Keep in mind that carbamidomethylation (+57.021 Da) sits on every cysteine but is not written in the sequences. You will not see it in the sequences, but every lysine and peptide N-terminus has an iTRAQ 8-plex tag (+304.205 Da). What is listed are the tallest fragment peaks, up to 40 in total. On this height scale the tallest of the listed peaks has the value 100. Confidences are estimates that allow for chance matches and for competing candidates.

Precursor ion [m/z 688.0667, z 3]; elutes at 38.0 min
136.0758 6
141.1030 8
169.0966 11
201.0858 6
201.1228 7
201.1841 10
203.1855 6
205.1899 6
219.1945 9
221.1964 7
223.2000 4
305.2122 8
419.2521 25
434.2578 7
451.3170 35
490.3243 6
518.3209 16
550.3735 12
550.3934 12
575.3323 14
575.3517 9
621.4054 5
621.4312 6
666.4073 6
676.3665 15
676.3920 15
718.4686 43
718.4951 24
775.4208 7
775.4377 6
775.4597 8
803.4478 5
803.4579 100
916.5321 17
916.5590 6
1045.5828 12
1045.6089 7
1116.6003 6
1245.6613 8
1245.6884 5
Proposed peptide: NVGLDIEAEVPAVK, confident, 99%
PTMs: only the fixed ones; Molecular formula: C78[13C]14H156N22[15N]2O28; Calculated mass: 2061.1931 Da; Precursor mass error: -7.2 ppm; Explained intensity: 64%; Backbone bonds with an ion: 12 of 13; Residues the ladder does not order: L4-D5
Identified fragments:
451.3170  y1
550.3934  y2
621.4312  y3
718.4686  y4
419.2521  b1
518.3209  b2
575.3517  b3
803.4579  b5
916.5321  b6
1045.5828  b7
1116.6003  b8
1245.6613  b9
490.3243  a2
775.4597  a5
141.1030  internal PA-CO
169.0966  internal PA
201.0858  internal EA
305.2122  whole tag

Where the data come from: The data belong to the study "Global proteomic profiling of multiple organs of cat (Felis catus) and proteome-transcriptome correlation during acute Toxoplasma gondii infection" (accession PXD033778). Source species: Felis catus. Sample details: time: 7 days post-infection. The proteins had been digested by trypsin. The experiment used TripleTOF 5600 as its mass spectrometer.